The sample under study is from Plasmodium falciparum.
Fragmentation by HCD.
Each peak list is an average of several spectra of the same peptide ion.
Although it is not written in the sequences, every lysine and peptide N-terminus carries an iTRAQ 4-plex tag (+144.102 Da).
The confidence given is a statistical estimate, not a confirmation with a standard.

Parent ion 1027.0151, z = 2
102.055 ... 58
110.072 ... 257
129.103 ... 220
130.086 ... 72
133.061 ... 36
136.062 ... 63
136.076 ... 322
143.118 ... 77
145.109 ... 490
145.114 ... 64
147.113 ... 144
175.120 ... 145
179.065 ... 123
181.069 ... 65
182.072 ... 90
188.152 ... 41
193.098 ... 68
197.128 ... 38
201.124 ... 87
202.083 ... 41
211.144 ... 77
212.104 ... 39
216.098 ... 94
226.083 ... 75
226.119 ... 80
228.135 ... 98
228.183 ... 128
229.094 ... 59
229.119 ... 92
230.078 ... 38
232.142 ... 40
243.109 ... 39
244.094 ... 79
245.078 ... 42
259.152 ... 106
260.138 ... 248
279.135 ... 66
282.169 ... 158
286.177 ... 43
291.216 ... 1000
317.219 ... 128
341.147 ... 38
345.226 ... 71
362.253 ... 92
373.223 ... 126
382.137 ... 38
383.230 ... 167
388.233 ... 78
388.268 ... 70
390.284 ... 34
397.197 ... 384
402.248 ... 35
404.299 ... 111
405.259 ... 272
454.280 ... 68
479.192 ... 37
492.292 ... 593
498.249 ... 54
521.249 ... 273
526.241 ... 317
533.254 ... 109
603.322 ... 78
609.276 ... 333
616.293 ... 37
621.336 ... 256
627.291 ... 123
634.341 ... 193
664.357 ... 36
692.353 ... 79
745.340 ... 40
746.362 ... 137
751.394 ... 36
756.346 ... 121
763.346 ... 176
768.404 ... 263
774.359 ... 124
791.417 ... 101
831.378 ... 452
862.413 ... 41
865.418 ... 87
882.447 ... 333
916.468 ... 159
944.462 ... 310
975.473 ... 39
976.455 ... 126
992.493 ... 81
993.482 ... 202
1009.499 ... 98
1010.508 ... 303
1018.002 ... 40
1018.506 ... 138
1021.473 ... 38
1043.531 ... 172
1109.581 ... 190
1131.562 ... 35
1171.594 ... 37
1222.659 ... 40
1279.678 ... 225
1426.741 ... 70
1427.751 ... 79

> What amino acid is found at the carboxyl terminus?
Lysine, symbol K.

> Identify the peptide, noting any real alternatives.
1) HDETFGLVQNFESNK (confidence 0.99)

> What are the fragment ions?
102.06 immonium E | 110.07 immonium H | 145.11 cleaved tag | 202.08 int. SN | 228.14 int. VQ | 243.11 int. QN | 245.08 int. DE | 282.17 b1 | 291.22 y1 | 388.23 y2-NH3 | 397.20 b2 | 405.26 y2 | 492.29 y3 | 498.25 a3 | 526.24 b3 | 603.32 y4-H2O | 609.28 b4-H2O | 621.34 y4 | 627.29 b4 | 746.36 a5 | 756.35 b5-H2O | 768.40 y5 | 774.36 b5 | 831.38 b6 | 865.42 y6-NH3 | 882.45 y6 | 916.47 a7 | 944.46 b7 | 992.49 y7-H2O | 993.48 y7-NH3 | 1010.51 y7 | 1018.51 p-NH3++ | 1043.53 b8 | 1109.58 y8 | 1171.59 b9 | 1222.66 y9 | 1279.68 y10 | 1426.74 y11 | 1427.75 y11 isotope

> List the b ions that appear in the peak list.
b1, b2, b3, b4, b5, b6, b7, b8 and b9.

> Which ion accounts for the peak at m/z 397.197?
Peak at m/z 397.197, assigned b2: the first 2 residues (HD), charge 1+.

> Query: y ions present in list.
y1, y2, y3, y4, y5, y6, y7, y8, y9, y10 and y11.